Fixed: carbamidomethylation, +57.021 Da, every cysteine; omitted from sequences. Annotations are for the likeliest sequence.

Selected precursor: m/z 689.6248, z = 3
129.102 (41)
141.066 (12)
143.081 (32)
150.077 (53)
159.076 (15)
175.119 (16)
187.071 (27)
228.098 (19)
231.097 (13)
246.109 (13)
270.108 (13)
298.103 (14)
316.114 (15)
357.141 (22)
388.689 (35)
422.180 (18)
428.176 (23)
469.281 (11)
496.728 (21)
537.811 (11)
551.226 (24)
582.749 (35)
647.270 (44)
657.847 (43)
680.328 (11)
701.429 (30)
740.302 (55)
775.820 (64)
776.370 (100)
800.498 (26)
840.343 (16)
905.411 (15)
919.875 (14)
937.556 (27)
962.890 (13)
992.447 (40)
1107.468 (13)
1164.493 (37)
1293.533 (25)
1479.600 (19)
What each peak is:
175.12  y(1) +R
422.18  y(3) +CS
551.23  y(4) +E
776.37  y(6) +PK
388.69  y(6)^2
905.41  y(7) +E
992.45  y(8) +S
496.73  y(8)^2
1107.47  y(9) +D
1164.49  y(10) +G
582.75  y(10)^2
1293.53  y(11) +E
647.27  y(11)^2
1479.60  y(13) +GE
740.30  y(13)^2
775.82  y(14)^2 +A
840.34  y(15)^2 +E
962.89  y(18)^2 +SGT
143.08  b(2) +AA
141.07  int AS-H2O
159.08  int AS
187.07  int GE
228.10  int SGT-H2O
231.10  int TE
246.11  int SGT
298.10  int GEE-H2O
316.11  int GEE
Interpretation: AASGTEAGEEGDSEPKECSR
Assignment confidence: 99%
Modified residues: only the fixed ones
Chemical formula: C79H127N25O38S
Calculated mass: 2065.8495 Da
From protein: Protein Shroom4 (SHROOM4, Q9ULL8)
Organism: Homo sapiens
Order not shown by the fragments: S3-T5, G8-E9, P15-K16, C18-S19

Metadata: The sample was sourced from Homo sapiens. Conditions of this sample: clinical group: histologically normal; time: fetal; material: testis; extract: basic reversed-phase peptide fractionation; method: basic reversed-phase fractionation, LTQ Orbitrap Elite; fraction: 19. Enzyme: trypsin. Fragmentation technique: HCD.